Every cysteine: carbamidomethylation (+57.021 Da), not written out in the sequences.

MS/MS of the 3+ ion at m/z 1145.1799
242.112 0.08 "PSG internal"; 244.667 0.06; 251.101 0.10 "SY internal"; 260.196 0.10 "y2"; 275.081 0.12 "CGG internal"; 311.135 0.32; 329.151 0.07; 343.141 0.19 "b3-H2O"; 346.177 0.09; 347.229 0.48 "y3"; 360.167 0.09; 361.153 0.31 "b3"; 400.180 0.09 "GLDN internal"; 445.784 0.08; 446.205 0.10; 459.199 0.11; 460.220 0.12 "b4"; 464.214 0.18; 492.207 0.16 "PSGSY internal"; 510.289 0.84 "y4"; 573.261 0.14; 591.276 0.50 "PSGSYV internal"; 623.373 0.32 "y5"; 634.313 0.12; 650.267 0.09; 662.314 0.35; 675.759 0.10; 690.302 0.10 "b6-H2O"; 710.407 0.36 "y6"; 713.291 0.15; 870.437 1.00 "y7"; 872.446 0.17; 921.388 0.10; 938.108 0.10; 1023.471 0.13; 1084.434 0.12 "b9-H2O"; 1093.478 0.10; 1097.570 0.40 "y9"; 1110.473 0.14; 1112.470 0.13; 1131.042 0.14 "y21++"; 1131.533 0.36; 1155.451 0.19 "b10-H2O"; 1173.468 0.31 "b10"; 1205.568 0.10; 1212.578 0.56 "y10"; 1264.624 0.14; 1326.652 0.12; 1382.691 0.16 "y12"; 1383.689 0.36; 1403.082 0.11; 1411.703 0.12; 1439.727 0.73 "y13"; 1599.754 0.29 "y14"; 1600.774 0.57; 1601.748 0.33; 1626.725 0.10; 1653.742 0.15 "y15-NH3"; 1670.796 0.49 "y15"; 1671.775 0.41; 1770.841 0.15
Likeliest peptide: SSWVM(ox)TCAYAPSGSYVACGGLDNICSIYSLK [99%]
Modifications: oxidation on M5; Formula: C148H225N37O49S4; Calculated monoisotopic mass: 3432.5135 Da; Mass error: +1.3 ppm; Explained intensity: 59%; From protein: Guanine nucleotide-binding protein subunit beta (MEDL_43273, A0A8S3TNI9); Position in protein: 110-140; Protein's organism: Mytilus edulis; Stretches of unproven order: S1-W3, M5-A10, P11-V16, G20-L21, N23-I24, L30-K31

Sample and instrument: Species of origin: Mytilus edulis. Sample conditions: material: digestive gland mitochondria; extract: phosphoprotein enrichment; treatment: hypoxia-reoxygenation (10 min anoxia, 15 min reoxygenation). The peptides come from proteins digested with trypsin. The mass spectrometer was Q Exactive.